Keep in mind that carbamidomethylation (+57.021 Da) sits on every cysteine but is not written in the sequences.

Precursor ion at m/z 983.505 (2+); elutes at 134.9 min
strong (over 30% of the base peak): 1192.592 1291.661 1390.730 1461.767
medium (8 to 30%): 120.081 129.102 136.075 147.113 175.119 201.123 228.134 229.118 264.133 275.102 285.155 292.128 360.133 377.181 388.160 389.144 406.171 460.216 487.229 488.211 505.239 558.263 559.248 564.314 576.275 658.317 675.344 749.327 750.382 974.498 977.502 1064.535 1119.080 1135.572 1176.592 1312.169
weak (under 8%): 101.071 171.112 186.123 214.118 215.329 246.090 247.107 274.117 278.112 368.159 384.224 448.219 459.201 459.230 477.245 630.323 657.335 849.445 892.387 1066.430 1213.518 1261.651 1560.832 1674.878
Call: QYNVAVVGASGAVGEELFR
Confidence: 99%
Modifications: none
Formula: C87H136N24O28
Calculated mass: 1964.9956 Da
Residues whose order the peaks leave open: Q1-Y2, G11-A12, G14-E15, E16-F18
Assigned peaks:
101.071 → a1
120.081 → imm(F)
136.075 → imm(Y)
171.112 → internal-VA
175.119 → y1
186.123 → internal-NV-CO
214.118 → internal-NV
228.134 → internal-VGA
264.133 → a2
274.117 → b2-H2O
275.102 → b2-NH3
278.112 → internal-YN
285.155 → internal-NVA
292.128 → b2
377.181 → internal-YNV
384.224 → internal-NVAV
388.160 → b3-H2O
389.144 → b3-NH3
406.171 → b3
448.219 → internal-YNVA
477.245 → a4
487.229 → b4-H2O
488.211 → b4-NH3
505.239 → b4
558.263 → b5-H2O
559.248 → b5-NH3
564.314 → y4
576.275 → b5
657.335 → b6-H2O
658.317 → b6-NH3
675.344 → b6
750.382 → y6
849.445 → y7
974.498 → prec-H2O++
977.502 → y9
1064.535 → y10
1135.572 → y11
1192.592 → y12
1291.661 → y13
1390.730 → y14
1461.767 → y15
1560.832 → y16
1674.878 → y17

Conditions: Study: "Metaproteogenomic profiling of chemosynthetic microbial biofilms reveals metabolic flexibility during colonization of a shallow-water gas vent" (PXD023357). Recorded for this sample: organism: microbial mat metagenome (Epsilon- and Gammaproteobacteria); material: filamentous microbial biofilm; setting: shallow-water marine gas vent, about 3 m depth; extract: total protein, Laemmli buffer and urea, in-gel trypsin digest; method: label-free nanoLC-MS/MS, C18, Q Exactive HF, data-dependent acquisition. Enzymatic digestion was performed using trypsin.